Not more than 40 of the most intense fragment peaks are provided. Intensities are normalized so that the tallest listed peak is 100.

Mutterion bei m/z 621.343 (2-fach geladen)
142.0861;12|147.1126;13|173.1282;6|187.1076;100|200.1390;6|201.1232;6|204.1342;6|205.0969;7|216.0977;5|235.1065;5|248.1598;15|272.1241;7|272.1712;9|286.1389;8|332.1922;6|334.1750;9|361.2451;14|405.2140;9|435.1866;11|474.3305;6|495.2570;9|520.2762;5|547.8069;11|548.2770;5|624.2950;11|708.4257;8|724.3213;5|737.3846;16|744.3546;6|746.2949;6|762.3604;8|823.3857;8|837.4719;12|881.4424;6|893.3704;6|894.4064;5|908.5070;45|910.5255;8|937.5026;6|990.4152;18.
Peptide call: FK(+58.01)AEAYILTK [75%] or something unlisted [25%]
Ion assignments:
142.0861;12 none|147.1126;13 y1|173.1282;6 none|187.1076;100 none|200.1390;6 none|201.1232;6 none|204.1342;6 none|205.0969;7 none|216.0977;5 none|235.1065;5 none|248.1598;15 y2|272.1241;7 int AEA|272.1712;9 none|286.1389;8 none|332.1922;6 none|334.1750;9 b2|361.2451;14 y3|405.2140;9 b3|435.1866;11 int AEAY|474.3305;6 y4|495.2570;9 none|520.2762;5 none|547.8069;11 y9 2+|548.2770;5 none|624.2950;11 none|708.4257;8 y6|724.3213;5 none|737.3846;16 none|744.3546;6 none|746.2949;6 none|762.3604;8 none|823.3857;8 none|837.4719;12 y7|881.4424;6 b7|893.3704;6 none|894.4064;5 none|908.5070;45 y8|910.5255;8 none|937.5026;6 none|990.4152;18 none.

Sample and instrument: The digestion used trypsin. Note that fragmentation was by HCD.